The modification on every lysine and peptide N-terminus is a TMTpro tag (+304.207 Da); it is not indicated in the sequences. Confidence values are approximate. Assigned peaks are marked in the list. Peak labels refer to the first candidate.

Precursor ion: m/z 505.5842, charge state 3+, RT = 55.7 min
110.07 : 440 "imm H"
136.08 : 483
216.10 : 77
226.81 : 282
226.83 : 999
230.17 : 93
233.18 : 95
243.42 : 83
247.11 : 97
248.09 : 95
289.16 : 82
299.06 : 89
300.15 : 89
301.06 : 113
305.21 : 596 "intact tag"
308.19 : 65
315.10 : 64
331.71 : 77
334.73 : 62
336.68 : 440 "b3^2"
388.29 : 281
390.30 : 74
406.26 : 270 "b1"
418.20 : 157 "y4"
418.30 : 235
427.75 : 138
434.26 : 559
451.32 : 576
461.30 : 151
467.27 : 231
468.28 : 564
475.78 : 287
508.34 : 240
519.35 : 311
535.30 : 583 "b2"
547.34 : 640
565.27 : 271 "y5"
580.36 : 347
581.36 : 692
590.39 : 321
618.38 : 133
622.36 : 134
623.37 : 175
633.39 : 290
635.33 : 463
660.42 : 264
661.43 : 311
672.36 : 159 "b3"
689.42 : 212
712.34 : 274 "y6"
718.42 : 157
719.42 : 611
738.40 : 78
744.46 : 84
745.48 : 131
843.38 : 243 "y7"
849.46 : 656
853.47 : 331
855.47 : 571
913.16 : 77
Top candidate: TEHMFFGADR [high, 99%]
Modified residues: only the fixed ones; Elemental formula: C61[13C]7H100N16[15N]2O19S; Calculated mass: 1513.7308 Da; Precursor mass error: -0.0 ppm; Explained intensity: 21%; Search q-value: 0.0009; Protein's organism: Bdellovibrio bacteriovorus; Observed mass: 1513.731 Da; Residues the ladder does not order: G7-R10

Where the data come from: Material from Bdellovibrio bacteriovorus HD100 was analysed. The sample: strain: HD100 and K-12 MG1655; material: cell pellet; genotype: wild type; medium: Ca/HEPES buffer. Proteins were subjected to digestion with trypsin. These spectra were measured on Orbitrap Fusion Lumos.